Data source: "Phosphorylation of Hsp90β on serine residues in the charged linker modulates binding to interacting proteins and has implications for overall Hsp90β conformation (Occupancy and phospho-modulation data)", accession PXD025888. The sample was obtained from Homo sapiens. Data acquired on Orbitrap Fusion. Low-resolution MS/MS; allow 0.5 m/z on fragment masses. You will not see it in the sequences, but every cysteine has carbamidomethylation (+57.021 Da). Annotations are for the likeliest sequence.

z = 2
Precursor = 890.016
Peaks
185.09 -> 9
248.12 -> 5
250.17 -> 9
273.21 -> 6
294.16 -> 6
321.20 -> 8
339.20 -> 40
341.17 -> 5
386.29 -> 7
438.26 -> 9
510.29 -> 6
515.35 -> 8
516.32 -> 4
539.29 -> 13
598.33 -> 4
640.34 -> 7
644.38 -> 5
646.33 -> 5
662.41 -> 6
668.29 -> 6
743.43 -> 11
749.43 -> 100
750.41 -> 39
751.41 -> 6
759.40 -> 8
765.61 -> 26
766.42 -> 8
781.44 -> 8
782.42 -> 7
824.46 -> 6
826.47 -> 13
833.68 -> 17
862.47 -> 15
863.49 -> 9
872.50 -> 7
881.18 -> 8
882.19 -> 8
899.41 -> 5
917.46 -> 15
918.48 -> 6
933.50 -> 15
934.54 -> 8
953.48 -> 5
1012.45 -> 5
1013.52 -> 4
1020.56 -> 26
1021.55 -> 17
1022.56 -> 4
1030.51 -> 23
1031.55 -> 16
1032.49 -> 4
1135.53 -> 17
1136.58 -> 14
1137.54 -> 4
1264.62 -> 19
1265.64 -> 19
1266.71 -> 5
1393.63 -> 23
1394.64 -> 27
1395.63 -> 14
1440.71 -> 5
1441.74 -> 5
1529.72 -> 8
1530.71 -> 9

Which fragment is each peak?
185.09	y1
339.20	y3
438.26	y4
539.29	y5
749.43	y7
862.47	y8
933.50	y9
1020.56	y10
1135.53	y11
1264.62	y12
1393.63	y13
1529.72	y14
765.61	y14^2
833.68	y15^2
250.17	b2
386.29	b3
515.35	b4
644.38	b5
759.40	b6
917.46	b8
1030.51	b9
1440.71	b13
321.20	y3-H2O
824.46	y15-H2O^2
899.41	b8-H2O
1012.45	b9-H2O
881.18	parent-H2O^2
750.41	y7 M+1
863.49	y8 M+1
918.48	b8 M+1
934.54	y9 M+1
1021.55	y10 M+1
1031.55	b9 M+1
1136.58	y11 M+1
1441.74	b13 M+1
1530.71	y14 M+1

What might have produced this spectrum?
1. IK[Label:13C(6)15N(2)]K[Label:13C(6)15N(2)]EEDSAIPITVPGR[Label:13C(6)15N(4)] (prob. 0.99)

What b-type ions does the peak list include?
b2, b3, b4, b5, b6, b8, b9 and b13.

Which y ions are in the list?
y1, y3, y4, y5, y7, y8, y9, y10, y11, y12, y13, y14 and y15.

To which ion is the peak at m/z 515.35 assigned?
m/z 515.35 is assigned as b4, that is, the first 4 residues (IKKE), charge 1+.

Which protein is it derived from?
AT-rich interactive domain-containing protein 3A (ARID3A, Q99856), residues 397 to 412.